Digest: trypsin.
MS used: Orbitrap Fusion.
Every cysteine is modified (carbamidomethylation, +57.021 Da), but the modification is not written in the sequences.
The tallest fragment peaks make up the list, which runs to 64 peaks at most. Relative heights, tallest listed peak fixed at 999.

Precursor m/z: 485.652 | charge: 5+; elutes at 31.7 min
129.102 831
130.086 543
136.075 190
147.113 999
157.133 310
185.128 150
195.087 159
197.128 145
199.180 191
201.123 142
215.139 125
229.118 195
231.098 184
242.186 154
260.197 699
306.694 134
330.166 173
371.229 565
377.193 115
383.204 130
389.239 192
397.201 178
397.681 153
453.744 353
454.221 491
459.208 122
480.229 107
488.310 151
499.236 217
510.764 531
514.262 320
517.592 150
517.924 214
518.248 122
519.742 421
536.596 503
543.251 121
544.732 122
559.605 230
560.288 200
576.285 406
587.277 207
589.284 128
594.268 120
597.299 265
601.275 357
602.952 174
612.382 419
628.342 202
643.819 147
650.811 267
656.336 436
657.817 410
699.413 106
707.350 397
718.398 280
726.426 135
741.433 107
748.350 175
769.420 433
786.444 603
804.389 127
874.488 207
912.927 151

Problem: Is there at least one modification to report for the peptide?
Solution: No.

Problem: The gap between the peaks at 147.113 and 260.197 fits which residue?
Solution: Peak-to-peak difference 113.084; matches leucine or isoleucine (L/I), residue mass 113.084.

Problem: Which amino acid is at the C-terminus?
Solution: Lysine (K)

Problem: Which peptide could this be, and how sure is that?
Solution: IIREDAAHNMYVHGVTEVEIK [firm, 99%]

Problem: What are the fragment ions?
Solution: 129.10 y1-H2O | 130.09 y1-NH3 | 136.08 imm Y | 147.11 y1 | 195.09 int. HG | 199.18 a2 | 201.12 int. VT | 229.12 int. EV | 231.10 int. TE | 242.19 y2-H2O | 260.20 y2 | 330.17 int. VTE | 371.23 y3-H2O | 389.24 y3 | 453.74 b8^2 | 459.21 int. TEVE | 488.31 y4 | 510.76 b9^2 | 514.26 int. IRED | 517.59 b13^3 | 517.92 b13^3 13C | 536.60 b14^3 | 576.29 b10^2 | 628.34 y11-H2O^2 | 657.82 b11^2 | 707.35 b12^2 | 718.40 y6 | 769.42 b7 | 804.39 b14^2 | 874.49 y8

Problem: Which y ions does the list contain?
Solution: y1, y2, y3, y4, y6 and y8.

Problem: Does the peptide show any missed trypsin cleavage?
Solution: missed=1; after R3.

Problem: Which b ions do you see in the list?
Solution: b7, b8, b9, b10, b11, b12, b13 and b14.